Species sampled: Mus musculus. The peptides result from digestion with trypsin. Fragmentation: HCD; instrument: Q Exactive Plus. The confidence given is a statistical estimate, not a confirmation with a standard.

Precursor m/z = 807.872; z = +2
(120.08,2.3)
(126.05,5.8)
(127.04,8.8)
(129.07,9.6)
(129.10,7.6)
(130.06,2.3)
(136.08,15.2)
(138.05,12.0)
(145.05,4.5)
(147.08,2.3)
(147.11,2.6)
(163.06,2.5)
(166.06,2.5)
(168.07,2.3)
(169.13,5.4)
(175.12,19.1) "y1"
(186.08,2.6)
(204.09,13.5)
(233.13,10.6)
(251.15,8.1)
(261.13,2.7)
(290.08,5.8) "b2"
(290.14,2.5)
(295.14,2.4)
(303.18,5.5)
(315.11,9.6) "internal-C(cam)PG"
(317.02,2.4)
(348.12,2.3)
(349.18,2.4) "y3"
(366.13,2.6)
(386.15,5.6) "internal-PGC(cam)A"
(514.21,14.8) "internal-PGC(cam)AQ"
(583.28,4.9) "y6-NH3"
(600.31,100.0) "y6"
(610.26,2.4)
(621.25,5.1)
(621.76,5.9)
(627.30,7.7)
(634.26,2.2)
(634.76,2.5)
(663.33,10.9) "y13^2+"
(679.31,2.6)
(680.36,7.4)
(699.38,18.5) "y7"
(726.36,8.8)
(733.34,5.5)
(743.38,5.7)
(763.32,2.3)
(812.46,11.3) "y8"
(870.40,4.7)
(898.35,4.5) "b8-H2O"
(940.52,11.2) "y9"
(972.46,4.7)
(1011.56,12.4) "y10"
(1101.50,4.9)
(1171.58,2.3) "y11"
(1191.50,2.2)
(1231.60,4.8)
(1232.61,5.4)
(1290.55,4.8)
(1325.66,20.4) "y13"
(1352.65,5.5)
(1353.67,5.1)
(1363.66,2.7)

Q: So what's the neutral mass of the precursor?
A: 1613.729 Da [(m/z − 1.00728) × 2].

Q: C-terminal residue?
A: Arginine, symbol R.

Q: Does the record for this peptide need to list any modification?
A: Yes. To be listed: carbamidomethylation on C2 and carbamidomethylation on C5.

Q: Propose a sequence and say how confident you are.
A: EC(cam)PGC(cam)AQLVPGPSSR, 99%

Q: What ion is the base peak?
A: m/z 600.31 represents y6, namely the last 6 residues (PGPSSR), charge 1+.

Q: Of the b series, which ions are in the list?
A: b2.